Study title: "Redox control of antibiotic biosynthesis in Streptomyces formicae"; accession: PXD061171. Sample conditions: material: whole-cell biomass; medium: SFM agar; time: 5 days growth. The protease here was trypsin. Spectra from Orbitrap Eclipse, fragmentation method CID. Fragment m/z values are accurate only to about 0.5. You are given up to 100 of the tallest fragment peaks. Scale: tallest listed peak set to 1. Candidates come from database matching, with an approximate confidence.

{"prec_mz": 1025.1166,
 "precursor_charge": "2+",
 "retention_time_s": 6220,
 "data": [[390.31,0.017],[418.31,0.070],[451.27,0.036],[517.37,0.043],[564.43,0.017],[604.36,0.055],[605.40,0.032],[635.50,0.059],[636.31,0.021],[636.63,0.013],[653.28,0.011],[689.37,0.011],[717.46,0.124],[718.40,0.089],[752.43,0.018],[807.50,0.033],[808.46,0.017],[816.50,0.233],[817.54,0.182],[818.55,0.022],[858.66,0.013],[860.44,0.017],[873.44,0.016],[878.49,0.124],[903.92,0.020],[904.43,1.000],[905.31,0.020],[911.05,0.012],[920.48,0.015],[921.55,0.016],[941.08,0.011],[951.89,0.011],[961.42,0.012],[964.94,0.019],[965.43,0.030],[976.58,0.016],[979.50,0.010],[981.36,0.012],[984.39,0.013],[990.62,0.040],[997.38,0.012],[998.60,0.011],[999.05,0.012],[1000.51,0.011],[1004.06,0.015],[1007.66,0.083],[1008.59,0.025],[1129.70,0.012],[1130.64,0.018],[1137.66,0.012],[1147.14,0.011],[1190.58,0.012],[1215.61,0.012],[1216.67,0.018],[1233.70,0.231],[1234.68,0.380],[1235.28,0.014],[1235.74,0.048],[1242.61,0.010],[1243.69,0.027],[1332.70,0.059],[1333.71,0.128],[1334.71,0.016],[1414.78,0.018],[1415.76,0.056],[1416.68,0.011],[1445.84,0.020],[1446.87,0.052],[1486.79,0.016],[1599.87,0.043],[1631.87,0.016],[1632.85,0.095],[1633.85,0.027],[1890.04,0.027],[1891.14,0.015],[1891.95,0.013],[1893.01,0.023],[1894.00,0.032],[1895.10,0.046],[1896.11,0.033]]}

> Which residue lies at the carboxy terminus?
K, lysine.

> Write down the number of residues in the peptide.
A total of 13 residues.

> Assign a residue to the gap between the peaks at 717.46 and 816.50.
A residue mass of 99.07, that of valine (V), matches the observed gap of 99.04.

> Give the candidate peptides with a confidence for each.
(+304.21)-LWIVPSEIGDALK(+304.21) (0.99)

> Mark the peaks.
y1 = 451.27 | y2 = 564.43 | y3 = 635.50 | y5 = 807.50 | y9 = 1233.70 | y10 = 1332.70 | b1 = 418.31 | b2 = 604.36 | b3 = 717.46 | b4 = 816.50 | b7 = 1129.70 | b10 = 1414.78 | y3 M+1 = 636.31 | y5 M+1 = 808.46

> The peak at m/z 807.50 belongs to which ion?
The ion observed at m/z 807.50 is y5. It represents the last 5 residues (GDALK), charge 1+.

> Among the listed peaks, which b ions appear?
b1, b2, b3, b4, b7 and b10.

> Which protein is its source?
SPFH/Band 7/PHB domain protein (J4032_25025, A0ABY3WUT0), residues 268 to 280 (shared; other genes: 1).